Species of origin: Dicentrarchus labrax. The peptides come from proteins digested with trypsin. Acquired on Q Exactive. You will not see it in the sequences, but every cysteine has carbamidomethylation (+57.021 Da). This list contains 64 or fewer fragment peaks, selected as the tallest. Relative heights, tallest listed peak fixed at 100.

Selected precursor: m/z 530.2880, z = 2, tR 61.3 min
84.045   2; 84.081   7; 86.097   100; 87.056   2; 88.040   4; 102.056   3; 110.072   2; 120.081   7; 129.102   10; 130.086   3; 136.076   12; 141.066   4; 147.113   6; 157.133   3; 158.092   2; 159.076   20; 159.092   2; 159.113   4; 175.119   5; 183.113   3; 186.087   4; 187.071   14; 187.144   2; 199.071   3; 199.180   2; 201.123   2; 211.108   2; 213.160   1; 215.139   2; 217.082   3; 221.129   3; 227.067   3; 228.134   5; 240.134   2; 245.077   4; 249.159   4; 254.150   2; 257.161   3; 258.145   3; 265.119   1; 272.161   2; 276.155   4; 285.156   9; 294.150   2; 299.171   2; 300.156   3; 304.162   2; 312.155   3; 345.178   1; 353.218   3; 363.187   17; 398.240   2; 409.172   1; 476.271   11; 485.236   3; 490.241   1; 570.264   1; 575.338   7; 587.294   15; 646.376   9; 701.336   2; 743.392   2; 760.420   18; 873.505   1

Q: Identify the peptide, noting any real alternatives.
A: DAINAVISEK
Assignment confidence: 0.99

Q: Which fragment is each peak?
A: {"Imm-E-H2O": 84.045, "Imm-K-NH3": 84.081, "Imm-L/I": 86.097, "Imm-N": 87.056, "a1": 88.040, "Imm-E": 102.056, "y1-H2O": 129.102, "y1-NH3": 130.086, "y1": 147.113, "internal-NA-CO": 158.092, "a2": 159.076, "internal-IS-H2O": 183.113, "internal-NA": 186.087, "b2": 187.071, "internal-SE-H2O": 199.071, "internal-IS": 201.123, "internal-VI": 213.160, "internal-SE": 217.082, "internal-IN": 228.134, "y2-H2O": 258.145, "a3": 272.161, "y2": 276.155, "internal-NAV": 285.156, "internal-AIN": 299.171, "b3": 300.156, "y3-H2O": 345.178, "y3": 363.187, "internal-INAV": 398.240, "y4": 476.271, "b5": 485.236, "y5": 575.338, "y6": 646.376, "y7-NH3": 743.392, "y7": 760.420, "y8": 873.505}

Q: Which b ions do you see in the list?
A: b2, b3 and b5.

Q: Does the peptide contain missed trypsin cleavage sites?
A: None were missed.